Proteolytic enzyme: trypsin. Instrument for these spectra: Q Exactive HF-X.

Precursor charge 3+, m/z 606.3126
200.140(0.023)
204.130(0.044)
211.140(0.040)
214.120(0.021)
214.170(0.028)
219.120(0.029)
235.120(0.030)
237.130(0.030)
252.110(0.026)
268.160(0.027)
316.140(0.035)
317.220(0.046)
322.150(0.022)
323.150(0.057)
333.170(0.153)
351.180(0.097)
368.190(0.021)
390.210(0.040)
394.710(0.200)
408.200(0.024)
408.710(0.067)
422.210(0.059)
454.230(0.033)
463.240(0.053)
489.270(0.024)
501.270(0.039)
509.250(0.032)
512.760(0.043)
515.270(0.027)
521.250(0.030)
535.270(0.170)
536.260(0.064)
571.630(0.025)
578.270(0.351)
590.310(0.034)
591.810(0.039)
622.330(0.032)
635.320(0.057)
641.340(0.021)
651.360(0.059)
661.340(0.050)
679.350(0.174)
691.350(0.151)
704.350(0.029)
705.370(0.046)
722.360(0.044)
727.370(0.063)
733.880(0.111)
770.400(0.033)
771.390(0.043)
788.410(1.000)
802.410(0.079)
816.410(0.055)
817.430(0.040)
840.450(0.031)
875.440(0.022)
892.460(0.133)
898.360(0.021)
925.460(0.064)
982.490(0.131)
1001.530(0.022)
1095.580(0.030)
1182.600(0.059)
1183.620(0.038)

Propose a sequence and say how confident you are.
1. NVHGGAVSLGHPIGMSGAR, secure

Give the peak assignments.
y8	788.410
y6	578.270
y8²⁺	394.710
b3-H2O	333.170
y7	691.350
b10	892.460
y10	982.490
y16²⁺	733.880
b3	351.180
y17²⁺	802.410
b6	536.260
y9	925.460
y12	1182.600
b7	635.320
y9²⁺	463.240
y15²⁺	705.370
b8	722.360
y8-NH3	771.390
y4	390.210
b9-H2O	817.430
y12²⁺	591.810
y9-H2O²⁺	454.230
y8-H2O	770.400
int(HP)	235.120
y11	1095.580
y5	521.250
b8-H2O	704.350
b11²⁺	515.270
int(HGG)	252.110
b4	408.200
b10-NH3	875.440
b2	214.120
y13²⁺	641.340

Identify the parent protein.
Acetyl-CoA acetyltransferase, mitochondrial (Acat1, P17764), residues 372 to 390.

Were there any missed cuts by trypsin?
No.

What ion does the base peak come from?
The peak at m/z 788.410 is y8: the last 8 residues (PIGMSGAR), charge 1+.